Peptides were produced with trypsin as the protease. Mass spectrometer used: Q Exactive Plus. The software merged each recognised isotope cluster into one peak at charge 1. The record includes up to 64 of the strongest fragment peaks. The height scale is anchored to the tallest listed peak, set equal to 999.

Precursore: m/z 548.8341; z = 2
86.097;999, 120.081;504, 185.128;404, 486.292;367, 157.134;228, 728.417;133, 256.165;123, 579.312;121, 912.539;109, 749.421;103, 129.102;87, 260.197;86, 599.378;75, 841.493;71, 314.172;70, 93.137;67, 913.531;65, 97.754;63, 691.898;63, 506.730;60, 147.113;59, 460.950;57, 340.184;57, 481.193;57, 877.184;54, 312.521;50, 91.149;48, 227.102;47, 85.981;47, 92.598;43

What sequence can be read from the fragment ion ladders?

Taking the precursor at m/z 548.8341 with its charge of 2+, we get a neutral mass of 1095.654 Da.

The y ions, taken from the C-terminus, build up from water plus a proton (19.018):
y1 147.113: +128.095 = K
y2 260.197: +113.084 = L/I
y4 486.292: +226.095 = a gap that may be E + P (this step gives no order)
y5 599.378: +113.086 = L/I
y6 728.417: +129.039 = E
y8 912.539: +184.122 = a gap that may be A + L/I (this step gives no order)
How far from the last y ion to MH+? 184.12 = a gap that may be A + L/I (this step gives no order)

Stepping through the b ions from the N-terminus, beginning from a proton (1.007):
b2 185.128: +184.121 = a gap that may be A + L/I (this step gives no order)
b3 256.165: +71.037 = A

From b 256.165, y 728.417 and the neutral mass: 113.09 = L/I

From these steps alone: [184.121]ALEL[226.095]LK. Leu and Ile weigh the same, so both are written L.

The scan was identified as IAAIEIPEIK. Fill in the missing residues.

184.121: IA, 184.121 by calculation
226.095: PE, 226.095 by calculation
Peptide mass: 1095.654 Da (calculated).

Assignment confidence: confident, 99%
Interpreted peaks:
- 147.113: y1
- 260.197: y2
- 486.292: y4
- 599.378: y5
- 728.417: y6
- 912.539: y8
- 185.128: b2
- 256.165: b3
- 129.102: y1-H2O
- 157.134: a2
- 227.102: int PE
- 314.172: int AIE
- 340.184: int EIP
- 86.097: imm(L/I)